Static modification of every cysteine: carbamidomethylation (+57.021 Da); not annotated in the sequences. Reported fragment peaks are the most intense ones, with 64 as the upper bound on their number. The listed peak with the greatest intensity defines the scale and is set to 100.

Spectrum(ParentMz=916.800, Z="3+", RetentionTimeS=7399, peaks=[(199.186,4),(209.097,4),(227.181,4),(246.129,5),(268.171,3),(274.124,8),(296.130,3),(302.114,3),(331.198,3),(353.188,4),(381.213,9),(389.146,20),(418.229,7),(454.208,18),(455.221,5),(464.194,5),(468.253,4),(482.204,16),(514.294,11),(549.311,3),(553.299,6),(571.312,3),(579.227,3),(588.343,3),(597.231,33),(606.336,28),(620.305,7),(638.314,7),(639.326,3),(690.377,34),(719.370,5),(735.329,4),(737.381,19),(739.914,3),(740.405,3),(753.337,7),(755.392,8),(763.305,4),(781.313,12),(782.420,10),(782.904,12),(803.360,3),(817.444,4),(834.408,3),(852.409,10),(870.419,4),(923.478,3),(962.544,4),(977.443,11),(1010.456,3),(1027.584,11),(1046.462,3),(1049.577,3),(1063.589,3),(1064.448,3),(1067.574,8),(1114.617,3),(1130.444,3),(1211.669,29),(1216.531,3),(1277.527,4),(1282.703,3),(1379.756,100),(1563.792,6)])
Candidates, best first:
1. Q(+0.98)PSWDPSPVSSTVPAPSPLSAAAVSPSK (prob. 80%)
2. QPSWDPSPVSSTVPAPSPLSAAAVSPSK picked at isotope +1 (prob. 10%)
The extra dalton could be deamidation or an isotope peak.
Assignments, taking the likeliest candidate:
y3 +PSK	331.198
y4 +S	418.229
y6 +AV	588.343
y9 +SAA	817.444
y11 +PL	1027.584
y11^2	514.294
y12 +S	1114.617
y13 +P	1211.669
y13^2	606.336
y14 +A	1282.703
y15 +P	1379.756
y15^2	690.377
y16^2 +V	739.914
y23^2	1067.574
y6-NH3	571.312
b4-H2O	482.204
b5-H2O	597.231
b7-H2O	781.313
b9-H2O	977.443
internal-WD	302.114
internal-PSPV	381.213
internal-SWD	389.146
internal-PSPLSA	553.299

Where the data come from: The sample was sourced from Homo sapiens. Conditions of this sample: material: glioblastoma cell line cells. The fragments were produced by HCD.